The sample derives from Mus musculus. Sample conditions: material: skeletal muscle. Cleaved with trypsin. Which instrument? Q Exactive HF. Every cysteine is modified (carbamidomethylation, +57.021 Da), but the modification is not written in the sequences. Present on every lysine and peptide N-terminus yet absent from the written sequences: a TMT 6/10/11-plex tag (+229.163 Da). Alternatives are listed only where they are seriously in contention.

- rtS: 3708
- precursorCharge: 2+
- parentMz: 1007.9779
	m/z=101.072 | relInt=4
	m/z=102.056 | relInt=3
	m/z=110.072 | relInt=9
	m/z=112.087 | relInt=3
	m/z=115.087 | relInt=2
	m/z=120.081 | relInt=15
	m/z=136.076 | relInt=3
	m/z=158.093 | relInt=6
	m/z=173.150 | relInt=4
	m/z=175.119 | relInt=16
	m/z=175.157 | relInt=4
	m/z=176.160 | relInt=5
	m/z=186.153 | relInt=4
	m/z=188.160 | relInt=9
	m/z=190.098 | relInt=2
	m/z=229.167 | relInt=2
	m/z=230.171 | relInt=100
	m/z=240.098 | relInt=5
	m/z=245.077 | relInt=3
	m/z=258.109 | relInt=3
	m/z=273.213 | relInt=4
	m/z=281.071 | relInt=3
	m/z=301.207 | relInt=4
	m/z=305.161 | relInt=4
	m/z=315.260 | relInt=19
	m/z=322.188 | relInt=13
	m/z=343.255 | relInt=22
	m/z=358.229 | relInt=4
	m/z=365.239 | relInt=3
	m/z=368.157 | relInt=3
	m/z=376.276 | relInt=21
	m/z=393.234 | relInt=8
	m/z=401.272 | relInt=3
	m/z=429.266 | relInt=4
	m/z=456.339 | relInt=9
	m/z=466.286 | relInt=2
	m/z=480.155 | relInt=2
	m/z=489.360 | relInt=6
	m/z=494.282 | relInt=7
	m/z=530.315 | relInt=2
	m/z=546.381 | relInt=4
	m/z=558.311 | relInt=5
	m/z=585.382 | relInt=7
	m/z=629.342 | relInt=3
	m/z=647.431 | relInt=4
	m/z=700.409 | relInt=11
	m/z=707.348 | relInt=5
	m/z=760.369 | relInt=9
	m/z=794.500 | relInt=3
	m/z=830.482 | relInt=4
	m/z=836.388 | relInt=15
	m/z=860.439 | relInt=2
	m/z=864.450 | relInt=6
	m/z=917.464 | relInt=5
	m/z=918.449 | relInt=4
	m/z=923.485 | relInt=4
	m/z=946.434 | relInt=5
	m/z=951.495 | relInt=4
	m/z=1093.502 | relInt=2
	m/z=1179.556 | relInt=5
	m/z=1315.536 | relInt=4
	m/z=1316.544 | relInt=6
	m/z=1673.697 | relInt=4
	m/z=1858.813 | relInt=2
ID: ILEDCGFDEQQEFR
Posterior probability: 99%
Runners-up: nothing close
Modifications: only the fixed ones; Molecular formula: C84[13C]4H132N21[15N]O30S; Calculated monoisotopic mass: 2013.9305 Da; Share of listed intensity explained: 59%; Bond coverage: 10 of 13; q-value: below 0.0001; From protein: TBC1 domain family member 4 (Tbc1d4, Q8BYJ6); Residues: 306-319; Species: Mus musculus; Residues the ladder does not order: F7-D8, Q10-E12
Peak identities: 230.17 [tag ion] | 343.26 [b1] | 315.26 [a1] | 175.12 [y1] | 120.08 [imm(F)] | 836.39 [y6] | 322.19 [y2] | 700.41 [b4] | 456.34 [b2] | 585.38 [b3] | 158.09 [y1-NH3] | 1316.54 [y10 iso1] | 1179.56 [b8] | 917.46 [b6] | 707.35 [y5] | 1315.54 [y10] | 101.07 [imm(Q)] | 305.16 [y2-NH3] | 112.09 [imm(R-NH3)] | 102.06 [imm(E)] | 860.44 [b5] | 480.16 [internal DCGF]
Probably co-isolated: AGAESDGQFQFTGIK, charge 2, m/z 1007.54; its peaks: 358.23 [b2] | 376.28 [y1] | 429.27 [b3] | 489.36 [y2] | 546.38 [y3] | 558.31 [b4] | 647.43 [y4] | 760.37 [b6] | 794.50 [y5]